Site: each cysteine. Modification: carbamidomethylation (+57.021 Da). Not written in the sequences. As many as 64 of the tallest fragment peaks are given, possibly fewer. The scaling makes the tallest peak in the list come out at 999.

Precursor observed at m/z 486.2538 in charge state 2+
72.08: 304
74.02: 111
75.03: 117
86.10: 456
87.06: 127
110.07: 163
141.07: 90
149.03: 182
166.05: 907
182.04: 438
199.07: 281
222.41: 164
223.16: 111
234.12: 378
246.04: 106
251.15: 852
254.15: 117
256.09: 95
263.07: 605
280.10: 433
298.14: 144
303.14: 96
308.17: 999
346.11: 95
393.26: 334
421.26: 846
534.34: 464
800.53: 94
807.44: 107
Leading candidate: LHGLIGTNM(ox)
Confidence: 99%
PTMs: oxidation on M9; Error: +2.5 ppm; Intensity explained: 68%; Backbone bonds with an ion: 6 of 8; From protein: Cyclic di-AMP receptor B (darB, O31698); Species: Bacillus subtilis; Measured neutral mass: 970.493 Da; Termini: one end was not made by the enzyme; Residues the ladder does not order: L1-H2, G6-T7
Identified fragments: {"86.10": "L/I immonium", "87.06": "N immonium", "110.07": "H immonium", "166.05": "y1", "223.16": "a2", "251.15": "b2", "263.07": "y2-NH3", "280.10": "y2", "308.17": "b3", "393.26": "a4", "421.26": "b4", "534.34": "b5"}

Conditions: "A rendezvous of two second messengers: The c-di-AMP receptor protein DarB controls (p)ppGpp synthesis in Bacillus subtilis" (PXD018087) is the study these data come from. Species of origin: Bacillus subtilis subsp. subtilis str. 168. Experimental condition: strain: 168; material: affinity pull-down eluate; extract: SDS-PAGE gel band, in-gel trypsin digest. The protein sample was treated with trypsin for digestion. MS2 fragmentation method: HCD.